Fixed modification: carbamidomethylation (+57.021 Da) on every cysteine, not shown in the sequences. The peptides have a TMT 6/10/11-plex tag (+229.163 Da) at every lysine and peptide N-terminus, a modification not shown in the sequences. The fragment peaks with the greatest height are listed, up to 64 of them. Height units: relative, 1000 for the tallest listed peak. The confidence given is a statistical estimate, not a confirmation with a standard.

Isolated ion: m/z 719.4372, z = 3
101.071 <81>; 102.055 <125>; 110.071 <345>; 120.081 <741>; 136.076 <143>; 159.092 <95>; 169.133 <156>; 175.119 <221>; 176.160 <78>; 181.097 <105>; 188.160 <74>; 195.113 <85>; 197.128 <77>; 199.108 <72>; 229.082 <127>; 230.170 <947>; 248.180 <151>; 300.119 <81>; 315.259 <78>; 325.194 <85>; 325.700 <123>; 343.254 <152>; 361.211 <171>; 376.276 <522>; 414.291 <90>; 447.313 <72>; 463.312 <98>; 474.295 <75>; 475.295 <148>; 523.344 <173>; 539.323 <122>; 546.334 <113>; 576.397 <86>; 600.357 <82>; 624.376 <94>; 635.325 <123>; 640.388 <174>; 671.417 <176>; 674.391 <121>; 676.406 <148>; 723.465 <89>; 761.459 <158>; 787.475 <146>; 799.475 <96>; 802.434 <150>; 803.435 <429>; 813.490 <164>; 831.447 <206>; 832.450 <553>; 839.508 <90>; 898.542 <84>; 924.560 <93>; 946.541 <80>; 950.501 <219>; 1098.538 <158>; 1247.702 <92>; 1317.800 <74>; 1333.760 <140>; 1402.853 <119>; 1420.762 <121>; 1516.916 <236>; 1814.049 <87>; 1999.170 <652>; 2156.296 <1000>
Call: LQEILKAFDTYK
Assignment confidence: good
Mods: only the fixed ones
Elemental formula: C93[13C]12H169N18[15N]3O26
Precursor error: +1.7 ppm
Bond coverage: 4 of 11
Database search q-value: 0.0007
From protein: Nesprin-2 (SYNE2, Q8WXH0)
Location: 6596-6607
Taxon: Homo sapiens
Residues whose order the peaks leave open: Q2-E3, I4-D9, T10-Y11
Identified fragments: {"101.071": "imm. Q", "102.055": "imm. E", "120.081": "imm. F", "136.076": "imm. Y", "230.170": "intact tag", "315.259": "a1", "343.254": "b1", "376.276": "y1", "600.357": "b3", "640.388": "y3", "1516.916": "b9", "1814.049": "y11", "2156.296": "p"}

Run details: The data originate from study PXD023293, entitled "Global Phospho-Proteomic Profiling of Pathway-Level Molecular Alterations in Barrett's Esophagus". The sample derives from Homo sapiens. Sample conditions: material: esophageal biopsy; multiplexed: Barrett's esophagus, paired adjacent normal and non-Barrett's control biopsies. Enzyme used for proteolysis: trypsin. Measured on Q Exactive HF-X. Processing: isotope clusters collapsed and converted to charge 1; other peaks left as measured.